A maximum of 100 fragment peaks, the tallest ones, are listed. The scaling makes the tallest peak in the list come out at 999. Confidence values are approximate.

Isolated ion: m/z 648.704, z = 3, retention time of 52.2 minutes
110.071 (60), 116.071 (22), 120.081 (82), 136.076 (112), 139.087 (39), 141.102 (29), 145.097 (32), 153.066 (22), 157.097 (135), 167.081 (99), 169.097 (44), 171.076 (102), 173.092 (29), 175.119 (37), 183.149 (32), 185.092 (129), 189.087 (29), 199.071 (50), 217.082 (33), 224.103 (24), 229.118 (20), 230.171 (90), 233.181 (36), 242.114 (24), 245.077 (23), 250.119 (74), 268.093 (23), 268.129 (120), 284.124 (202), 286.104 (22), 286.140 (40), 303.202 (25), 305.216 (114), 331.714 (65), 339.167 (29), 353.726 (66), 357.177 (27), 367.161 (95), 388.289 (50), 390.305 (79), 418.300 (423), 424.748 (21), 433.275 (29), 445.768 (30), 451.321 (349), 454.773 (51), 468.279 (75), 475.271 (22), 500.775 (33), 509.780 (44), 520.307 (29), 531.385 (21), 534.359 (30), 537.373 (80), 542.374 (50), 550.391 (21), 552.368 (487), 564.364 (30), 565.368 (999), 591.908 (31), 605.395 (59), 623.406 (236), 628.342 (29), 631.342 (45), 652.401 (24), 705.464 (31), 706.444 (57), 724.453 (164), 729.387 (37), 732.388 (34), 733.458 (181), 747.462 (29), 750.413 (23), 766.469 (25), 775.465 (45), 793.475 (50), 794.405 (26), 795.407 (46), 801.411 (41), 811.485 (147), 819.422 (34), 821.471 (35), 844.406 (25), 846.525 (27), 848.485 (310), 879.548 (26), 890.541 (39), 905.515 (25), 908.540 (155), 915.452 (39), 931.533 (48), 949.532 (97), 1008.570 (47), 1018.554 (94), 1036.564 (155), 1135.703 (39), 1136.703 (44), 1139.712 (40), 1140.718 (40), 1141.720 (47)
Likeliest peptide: (tmtpro)-LFPADTSPSTATK(tmtpro)
Certainty: 99%
Molecular formula: C75[13C]14H144N16[15N]4O27
Calculated monoisotopic mass: 1943.0861 Da
Intensity explained: 72%
Backbone bonds with an ion: 11 of 12
Measured neutral mass: 1943.090 Da
Assigned peaks:
y1: 451.321
y2: 552.368
y3: 623.406
y4: 724.453
y5: 811.485
y6: 908.540
y6(2+): 454.773
b1: 418.300
b2: 565.368
b4: 733.458
b5: 848.485
b6: 949.532
b7: 1036.564
y2-H2O: 534.359
y3-H2O: 605.395
y3-H2O(2+): 303.202
y4-H2O: 706.444
y4-H2O(2+): 353.726
y5-H2O: 793.475
y6-H2O(2+): 445.768
b7-H2O: 1018.554
a1: 390.305
a2: 537.373
a4: 705.464
a7: 1008.570
internal PA-CO: 141.102
internal TA-CO: 145.097
internal SP-CO: 157.097
internal SP-H2O: 167.081
internal PA: 169.097
internal TS-H2O: 171.076
internal TA: 173.092
internal SP: 185.092
internal TS: 189.087
internal DT-H2O: 199.071
internal DT: 217.082
internal TSP-H2O: 268.129
internal PAD: 284.124
internal TSP: 286.140
internal PSTA: 357.177
F immonium: 120.081
cleaved tag: 305.216

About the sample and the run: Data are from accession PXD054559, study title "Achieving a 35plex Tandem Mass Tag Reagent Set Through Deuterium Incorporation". This one is from Homo sapiens. Sample conditions: material: cells. The proteins were cleaved with trypsin. Dissociation method: HCD.